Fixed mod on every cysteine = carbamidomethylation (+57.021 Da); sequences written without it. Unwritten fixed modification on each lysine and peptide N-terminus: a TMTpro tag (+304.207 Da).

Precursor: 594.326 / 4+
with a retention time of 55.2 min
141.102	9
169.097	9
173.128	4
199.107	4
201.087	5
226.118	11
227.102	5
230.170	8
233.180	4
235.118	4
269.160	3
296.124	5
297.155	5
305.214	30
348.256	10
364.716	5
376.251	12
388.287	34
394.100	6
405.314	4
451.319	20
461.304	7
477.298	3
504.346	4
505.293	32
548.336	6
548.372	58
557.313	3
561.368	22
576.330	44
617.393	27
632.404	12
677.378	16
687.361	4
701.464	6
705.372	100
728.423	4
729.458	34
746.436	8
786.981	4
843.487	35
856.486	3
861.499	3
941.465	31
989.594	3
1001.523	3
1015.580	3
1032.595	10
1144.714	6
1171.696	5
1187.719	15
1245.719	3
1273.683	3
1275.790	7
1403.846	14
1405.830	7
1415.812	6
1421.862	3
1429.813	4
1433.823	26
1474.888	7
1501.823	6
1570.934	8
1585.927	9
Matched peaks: y1 = 451.319, y2 = 548.372, y5 = 941.465, y8 = 1501.823, y10^3 = 557.313, b1 = 376.251, b2 = 505.293, b3 = 576.330, b4 = 705.372, b8 = 1001.523, b9 = 1433.823, y3-H3PO4 = 617.393, y4-H3PO4 = 746.436, y5-H3PO4 = 843.487, y6-H3PO4 = 1275.790, y8-H3PO4 = 1403.846, y9-H3PO4 = 1474.888, b4-H2O = 687.361, b9-H2O = 1415.812, a1 = 348.256, a2 = 477.298, a3 = 548.336, a4 = 677.378, a9 = 1405.830, internal-PA-CO = 141.102, internal-PA = 169.097, internal-EP-CO = 199.107, internal-EA = 201.087, internal-PAG = 226.118, internal-EP = 227.102, internal-PAGA = 297.155, internal-PES(+79.97) = 394.100, internal-AK = 504.346, internal-GAK = 561.368, internal-AGAK = 632.404, internal-PAGAK = 729.458, intact tag = 305.214
Top candidate: AEAEPAGAKPES(+79.97)PK - 0.99
PTMs: phosphorylation on S12
Elemental formula: C83[13C]21H172N19[15N]6O34P
Theoretical neutral mass: 2373.2763 Da
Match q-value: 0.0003

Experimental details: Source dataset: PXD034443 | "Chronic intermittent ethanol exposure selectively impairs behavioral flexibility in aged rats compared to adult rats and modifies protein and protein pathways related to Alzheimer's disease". Species sampled: Rattus norvegicus. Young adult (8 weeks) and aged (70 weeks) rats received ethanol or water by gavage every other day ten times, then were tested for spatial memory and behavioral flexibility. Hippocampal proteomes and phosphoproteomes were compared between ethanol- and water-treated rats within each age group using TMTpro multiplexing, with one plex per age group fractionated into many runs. Sample details: material: hippocampus; time: aged (70 weeks old at start); extract: phosphopeptide enrichment; tmt mix: ethanol gavage and water gavage rats; fraction: 5. Digestion was done with trypsin. Tandem mass spectra were obtained on Q Exactive HF.